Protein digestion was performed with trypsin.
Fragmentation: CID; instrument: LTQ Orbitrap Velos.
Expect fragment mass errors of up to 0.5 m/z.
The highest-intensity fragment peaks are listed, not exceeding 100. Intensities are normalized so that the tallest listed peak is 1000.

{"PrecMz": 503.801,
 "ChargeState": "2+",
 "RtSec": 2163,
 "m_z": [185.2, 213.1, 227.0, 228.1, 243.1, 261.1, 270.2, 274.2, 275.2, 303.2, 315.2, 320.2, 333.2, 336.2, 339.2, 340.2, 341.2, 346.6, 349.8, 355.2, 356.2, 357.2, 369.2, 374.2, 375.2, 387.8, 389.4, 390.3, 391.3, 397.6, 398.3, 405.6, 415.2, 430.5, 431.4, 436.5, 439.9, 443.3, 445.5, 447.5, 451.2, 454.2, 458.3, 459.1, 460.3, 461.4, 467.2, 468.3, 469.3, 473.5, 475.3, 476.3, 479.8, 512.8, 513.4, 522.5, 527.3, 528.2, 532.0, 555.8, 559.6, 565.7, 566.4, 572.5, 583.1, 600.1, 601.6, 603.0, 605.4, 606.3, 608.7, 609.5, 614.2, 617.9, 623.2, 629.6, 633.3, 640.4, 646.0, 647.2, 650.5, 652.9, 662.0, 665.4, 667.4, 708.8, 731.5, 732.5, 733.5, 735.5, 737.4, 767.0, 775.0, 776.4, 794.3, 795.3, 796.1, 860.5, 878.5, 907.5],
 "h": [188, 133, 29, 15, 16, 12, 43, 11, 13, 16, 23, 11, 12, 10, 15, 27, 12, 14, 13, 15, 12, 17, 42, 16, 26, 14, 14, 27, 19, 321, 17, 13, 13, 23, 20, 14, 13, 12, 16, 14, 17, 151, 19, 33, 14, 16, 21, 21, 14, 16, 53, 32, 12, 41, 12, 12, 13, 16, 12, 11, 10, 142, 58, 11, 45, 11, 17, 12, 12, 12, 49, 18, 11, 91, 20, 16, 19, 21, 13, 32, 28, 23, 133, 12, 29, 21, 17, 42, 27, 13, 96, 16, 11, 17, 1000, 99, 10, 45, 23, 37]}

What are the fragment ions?
794.3 y6, 397.6 y6++, 907.5 y7, 454.2 y7++, 213.1 b2, 475.3 b4, 732.5 b6, 860.5 b7, 185.2 a2, 795.3 y6 13C

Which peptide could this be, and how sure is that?
VLFDEKKK
Reliability: near certain, 99%

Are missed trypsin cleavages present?
Number missed: 2, directly after K6 and K7.

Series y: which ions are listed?
y6 and y7.

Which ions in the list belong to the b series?
b2, b4, b6 and b7.